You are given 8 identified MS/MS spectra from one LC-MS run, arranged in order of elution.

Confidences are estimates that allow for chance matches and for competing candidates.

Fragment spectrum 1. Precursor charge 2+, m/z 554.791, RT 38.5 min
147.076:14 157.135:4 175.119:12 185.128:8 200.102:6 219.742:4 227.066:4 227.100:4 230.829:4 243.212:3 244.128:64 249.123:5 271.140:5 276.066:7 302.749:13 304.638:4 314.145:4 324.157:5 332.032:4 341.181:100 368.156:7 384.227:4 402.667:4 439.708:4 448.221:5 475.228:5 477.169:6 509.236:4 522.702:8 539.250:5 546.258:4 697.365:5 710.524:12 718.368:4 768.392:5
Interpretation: LAAQAQGGAPPQ
Assignment confidence: 0.99
From protein: RNA helicase (CHLRE_12g522850v5, A0A2K3D464)
Organism: Chlamydomonas reinhardtii
Order not fixed by the main ion series: L1-A2, A3-Q4, A5-G8
Annotation:
y1 147.076
a2 157.135
b2 185.128
AQ internal 200.102
y2-17 227.100
y2 244.128
AAQ internal 271.140
AQGG internal 314.145
y3-17 324.157
y3 341.181
b4 384.227
y6-17 509.236
b8 697.365
b9 768.392

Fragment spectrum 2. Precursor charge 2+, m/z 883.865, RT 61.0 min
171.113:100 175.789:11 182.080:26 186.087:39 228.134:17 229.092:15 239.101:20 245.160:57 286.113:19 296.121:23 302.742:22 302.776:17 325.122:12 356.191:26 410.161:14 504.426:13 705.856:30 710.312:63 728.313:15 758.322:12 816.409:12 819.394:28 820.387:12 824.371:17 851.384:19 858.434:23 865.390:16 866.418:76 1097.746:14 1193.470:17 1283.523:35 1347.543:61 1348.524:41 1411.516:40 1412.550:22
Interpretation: GLGQPGPGGM(+15.99)GGGGM(+15.99)GGGGGGY
Assignment confidence: 0.85
From protein: RWP-RK domain-containing protein (CHLRE_09g387850v5, A0A2K3DDQ8)
Organism: Chlamydomonas reinhardtii
Order not fixed by the main ion series: G1-L2, P5-G17
Annotation:
b2 171.113
y1 182.080
b3 228.134
GGGG internal 229.092
y2 239.101
y3 296.121
b4 356.191
y5 410.161
b10-17 851.384
b16-17 1283.523
y18 1411.516

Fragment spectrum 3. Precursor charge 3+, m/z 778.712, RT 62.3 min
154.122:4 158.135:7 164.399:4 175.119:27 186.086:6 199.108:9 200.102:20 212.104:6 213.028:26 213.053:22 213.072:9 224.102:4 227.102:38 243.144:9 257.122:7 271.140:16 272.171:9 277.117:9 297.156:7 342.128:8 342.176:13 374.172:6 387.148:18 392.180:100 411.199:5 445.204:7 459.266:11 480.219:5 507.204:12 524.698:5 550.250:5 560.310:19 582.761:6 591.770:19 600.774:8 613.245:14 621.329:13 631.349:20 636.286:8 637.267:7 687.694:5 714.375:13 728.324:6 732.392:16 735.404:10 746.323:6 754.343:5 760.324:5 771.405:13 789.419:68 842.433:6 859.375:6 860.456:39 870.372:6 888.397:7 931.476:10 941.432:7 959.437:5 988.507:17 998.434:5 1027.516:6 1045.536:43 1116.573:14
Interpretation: AAGAAGTTSEAAGTTAGGAAGTATGGAVR
Assignment confidence: 0.99
From protein: SNF2 super family (CHLRE_09g390000v5, A0A2K3DDK3)
Organism: Chlamydomonas reinhardtii
Order not fixed by the main ion series: A1-G3, G6-A11, G13-T15, G18-A19, G25-V28
Annotation:
y1 175.119
AGG internal 186.086
b3 200.102
a4 243.144
GAAG internal 257.122
b4 271.140
b5 342.176
y5 459.266
y6 560.310
y7 631.349
y8 732.392
y9-18 771.405
y9 789.419
y10 860.456
b11 888.397
b12-18 941.432
b12 959.437
y12 988.507
y13-18 1027.516
y13 1045.536
y14 1116.573

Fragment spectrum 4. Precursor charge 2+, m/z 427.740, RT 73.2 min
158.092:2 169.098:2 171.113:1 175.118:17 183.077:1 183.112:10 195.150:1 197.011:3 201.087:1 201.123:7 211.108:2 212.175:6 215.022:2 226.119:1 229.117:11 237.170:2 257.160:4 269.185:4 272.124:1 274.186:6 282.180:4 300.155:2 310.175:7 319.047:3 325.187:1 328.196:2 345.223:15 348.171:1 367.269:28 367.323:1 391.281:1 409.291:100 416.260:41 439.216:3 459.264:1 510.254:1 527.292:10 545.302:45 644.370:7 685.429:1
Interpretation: (-17.03)-QVVEAAVR
Assignment confidence: 0.99
Order not fixed by the main ion series: Q1-V2
Annotation:
y1-17 158.092
AV internal 171.113
y1 175.118
EA-18 internal 183.077
a2 183.112
EA internal 201.087
VE-28 internal 201.123
b2 211.108
VE internal 229.117
y2-17 257.160
EAA internal 272.124
y2 274.186
a3 282.180
VEA internal 300.155
b3 310.175
y3-17 328.196
y3 345.223
y4 416.260
b4 439.216
b5 510.254
y5-18 527.292
y5 545.302
y6 644.370

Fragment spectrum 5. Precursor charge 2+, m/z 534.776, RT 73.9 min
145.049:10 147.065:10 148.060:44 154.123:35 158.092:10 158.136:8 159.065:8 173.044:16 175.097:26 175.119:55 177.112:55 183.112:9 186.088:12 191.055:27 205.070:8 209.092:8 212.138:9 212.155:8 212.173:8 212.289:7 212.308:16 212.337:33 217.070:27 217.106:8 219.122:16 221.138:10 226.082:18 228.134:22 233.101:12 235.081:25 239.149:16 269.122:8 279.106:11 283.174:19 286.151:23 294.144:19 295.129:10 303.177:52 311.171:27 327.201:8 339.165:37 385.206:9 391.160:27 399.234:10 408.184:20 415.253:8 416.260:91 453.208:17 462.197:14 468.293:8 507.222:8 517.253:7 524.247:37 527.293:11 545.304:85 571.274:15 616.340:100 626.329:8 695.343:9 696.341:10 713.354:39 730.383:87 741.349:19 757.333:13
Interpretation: (-17.03)-QNLNAEIQR
Assignment confidence: 0.99
From protein: Prefoldin subunit 5 (CHLRE_12g523150v5, A0A2K3D482)
Organism: Chlamydomonas reinhardtii
Order not fixed by the main ion series: Q1-N2
Annotation:
y1-17 158.092
y1 175.119
NA internal 186.088
b2 226.082
NL internal 228.134
y2-17 286.151
y2 303.177
a3 311.171
b3 339.165
y3-17 399.234
y3 416.260
b4 453.208
b5-17 507.222
b5 524.247
y4-18 527.293
y4 545.304
y5 616.340
y6-17 713.354
y6 730.383

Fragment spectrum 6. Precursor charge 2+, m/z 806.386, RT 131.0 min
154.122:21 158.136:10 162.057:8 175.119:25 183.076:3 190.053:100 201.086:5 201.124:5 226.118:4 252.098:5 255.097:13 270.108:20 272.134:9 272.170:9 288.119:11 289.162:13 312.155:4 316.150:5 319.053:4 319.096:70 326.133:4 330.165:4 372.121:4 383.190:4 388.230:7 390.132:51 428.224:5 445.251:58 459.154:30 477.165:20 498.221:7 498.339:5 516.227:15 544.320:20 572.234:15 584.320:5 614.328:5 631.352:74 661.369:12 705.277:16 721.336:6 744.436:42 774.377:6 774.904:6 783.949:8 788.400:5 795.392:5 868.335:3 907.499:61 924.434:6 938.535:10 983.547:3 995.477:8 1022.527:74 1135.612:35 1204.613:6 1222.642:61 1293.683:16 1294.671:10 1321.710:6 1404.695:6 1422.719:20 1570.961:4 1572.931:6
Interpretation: (+42.01)-M(+15.99)EASLDYISVGVNR
Assignment confidence: 0.99
From protein: Elongator complex protein 2 (CHLRE_10g462750v5, A0A2K3DC06)
Organism: Chlamydomonas reinhardtii
Order not fixed by the main ion series: none
Annotation:
a1 162.057
y1 175.119
EA-18 internal 183.076
b1 190.053
EA internal 201.086
SL internal 201.124
b2-64 255.097
EAS-18 internal 270.108
y2-17 272.134
EAS internal 288.119
y2 289.162
SLD internal 316.150
b2 319.096
b3-64 326.133
b3-18 372.121
y3 388.230
b3 390.132
y4-17 428.224
y4 445.251
b4-18 459.154
b4 477.165
y5 544.320
b5-18 572.234
y6-17 614.328
y6 631.352
b6 705.277
y7 744.436
b7 868.335
y8 907.499
y9 1022.527
y10 1135.612
y11 1222.642
y12 1293.683
y13 1422.719

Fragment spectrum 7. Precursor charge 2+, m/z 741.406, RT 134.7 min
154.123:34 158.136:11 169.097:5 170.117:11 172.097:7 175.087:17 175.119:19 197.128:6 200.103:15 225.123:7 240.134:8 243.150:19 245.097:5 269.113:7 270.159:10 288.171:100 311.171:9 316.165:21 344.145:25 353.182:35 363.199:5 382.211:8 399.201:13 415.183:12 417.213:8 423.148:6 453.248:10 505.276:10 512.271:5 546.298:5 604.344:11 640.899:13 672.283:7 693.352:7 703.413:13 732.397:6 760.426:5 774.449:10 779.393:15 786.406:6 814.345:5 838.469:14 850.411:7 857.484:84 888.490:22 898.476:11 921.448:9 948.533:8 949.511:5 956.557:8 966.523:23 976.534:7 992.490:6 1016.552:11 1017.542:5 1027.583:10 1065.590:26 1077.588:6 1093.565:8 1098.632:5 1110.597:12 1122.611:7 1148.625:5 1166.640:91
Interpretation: (-17.03)-QLQLQNAVVAASTR
Assignment confidence: 0.99
From protein: Uncharacterized protein (CHLRE_10g462150v5, A0A2K3DBY8)
Organism: Chlamydomonas reinhardtii
Order not fixed by the main ion series: Q1-L2, S12-T13
Annotation:
y1 175.119
a2 197.128
b2 225.123
b3 353.182
y3 363.199
y4-17 417.213
y5 505.276
y6 604.344
y7 703.413
precursor-18^2 732.397
y8 774.449
y9 888.490
y10 1016.552

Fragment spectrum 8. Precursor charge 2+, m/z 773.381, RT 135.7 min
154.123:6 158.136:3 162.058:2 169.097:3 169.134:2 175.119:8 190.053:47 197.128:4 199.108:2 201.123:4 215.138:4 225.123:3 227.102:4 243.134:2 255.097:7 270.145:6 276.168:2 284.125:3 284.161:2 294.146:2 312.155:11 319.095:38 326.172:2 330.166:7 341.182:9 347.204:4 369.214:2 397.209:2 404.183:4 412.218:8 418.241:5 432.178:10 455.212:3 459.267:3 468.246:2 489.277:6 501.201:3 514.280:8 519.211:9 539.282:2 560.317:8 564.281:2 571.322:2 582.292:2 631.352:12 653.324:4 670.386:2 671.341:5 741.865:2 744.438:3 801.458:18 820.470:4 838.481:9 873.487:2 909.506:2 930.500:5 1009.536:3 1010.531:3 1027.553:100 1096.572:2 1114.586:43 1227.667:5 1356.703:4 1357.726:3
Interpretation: (+42.01)-M(+15.99)ELSPEGLAAAAATR
Assignment confidence: 0.99
From protein: Uncharacterized protein (CHLRE_06g289950v5, A0A2K3DQ74)
Organism: Chlamydomonas reinhardtii
Order not fixed by the main ion series: none
Annotation:
a1 162.058
y1 175.119
b1 190.053
PE-28 internal 199.108
LS internal 201.123
EL-28 internal 215.138
EL-18 internal 225.123
PE internal 227.102
EL internal 243.134
b2-64 255.097
y2 276.168
PEG internal 284.125
ELS-18 internal 312.155
b2 319.095
ELS internal 330.166
y3 347.204
PEGL internal 397.209
a3 404.183
y4 418.241
b3 432.178
b4-64 455.212
PEGLA internal 468.246
y5 489.277
b4-18 501.201
y11^2 514.280
b4 519.211
PEGLAA internal 539.282
y6 560.317
y7 631.352
y8 744.438
y9 801.458
y10 930.500
y11-18 1009.536
y11-17 1010.531
y11 1027.553
y12-18 1096.572
y12 1114.586
y13 1227.667
y14 1356.703

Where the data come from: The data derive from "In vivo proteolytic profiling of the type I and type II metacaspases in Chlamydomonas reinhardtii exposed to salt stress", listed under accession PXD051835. Sample source (organism): Chlamydomonas reinhardtii. Sample conditions: material: cells; extract: N-terminal peptides enriched by strong cation exchange; mix: wild type (light label) and metacaspase mutant (heavy label). Digest: trypsin. Instrument used: Q Exactive HF. Fragmentation used: HCD.